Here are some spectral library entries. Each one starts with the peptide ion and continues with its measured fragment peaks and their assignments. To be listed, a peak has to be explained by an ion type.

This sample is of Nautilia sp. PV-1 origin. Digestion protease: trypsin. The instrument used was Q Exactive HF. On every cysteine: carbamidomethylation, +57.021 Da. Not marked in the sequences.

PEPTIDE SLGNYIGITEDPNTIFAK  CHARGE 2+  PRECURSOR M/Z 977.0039
- 129.102   8 [y1-H2O+]
- 136.076   33 [imm Y]
- 147.113   10 [y1+]
- 173.128   33 [a2+]
- 201.123   15 [b2+]
- 218.149   7 [y2+]
- 335.135   14 [int. GNY]
- 365.217   34 [y3+]
- 517.240   11 [b5-H2O+]
- 518.225   33 [b5-NH3+]
- 535.251   28 [b5+]
- 620.336   8 [a6+]
- 648.336   8 [b6+]
- 790.445   100 [y7+]
- 1034.513   10 [y9+]
- 1135.564   52 [y10+]
- 1305.665   85 [y12+]
- 1418.750   26 [y13+]
Confidence: 0.99

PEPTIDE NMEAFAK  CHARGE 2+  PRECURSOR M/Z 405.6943
- 102.055   10 [imm E]
- 104.053   19 [imm M]
- 120.081   61 [imm F]
- 129.102   83 [y1-H2O+]
- 130.086   43 [y1-NH3+]
- 147.113   66 [y1+]
- 191.118   10 [int. AF-CO]
- 200.139   13 [y2-H2O+]
- 201.087   20 [int. EA]
- 201.123   7 [y2-NH3+]
- 218.095   48 [a2+]
- 218.150   87 [y2+]
- 219.112   17 [int. AF]
- 229.064   25 [b2-NH3+]
- 246.090   11 [b2+]
- 261.090   7 [int. ME]
- 330.144   19 [int. EAF-H2O]
- 332.127   10 [int. MEA]
- 348.155   25 [int. EAF]
- 365.217   47 [y3+]
- 436.254   100 [y4+]
- 547.286   47 [y5-H2O+]
- 565.297   90 [y5+]
- 696.337   20 [y6+]
Confidence: 0.99

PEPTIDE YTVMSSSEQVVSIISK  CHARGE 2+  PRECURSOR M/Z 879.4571
- 129.102   18 [y1-H2O+]
- 136.075   52 [imm Y]
- 147.112   11 [y1+]
- 201.123   9 [int. TV]
- 234.144   34 [y2+]
- 237.123   39 [a2+]
- 247.107   98 [b2-H2O+]
- 265.117   36 [b2+]
- 346.175   100 [b3-H2O+]
- 347.228   38 [y3+]
- 364.186   15 [b3+]
- 547.343   53 [y5+]
- 646.409   35 [y6+]
- 745.479   12 [y7+]
- 1089.609   34 [y10+]
- 1176.641   46 [y11+]
- 1263.671   81 [y12+]
- 1394.711   32 [y13+]
- 1395.714   39 [y13+ isotope]
Confidence: 0.99

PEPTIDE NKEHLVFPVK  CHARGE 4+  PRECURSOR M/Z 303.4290
- 120.081   100 [imm F]
- 129.102   27 [y1-H2O+]
- 130.086   22 [y1-NH3+]
- 147.113   35 [y1+]
- 169.133   18 [int. PV-CO]
- 172.120   10 [y3++]
- 197.129   5 [int. PV]
- 246.181   21 [y2+]
- 255.127   4 [b4++]
- 311.668   16 [b5++]
- 343.233   17 [y3+]
- 361.203   5 [b6++]
- 509.245   33 [b4+]
- 622.331   23 [b5+]
- 721.397   4 [b6+]
Confidence: 0.99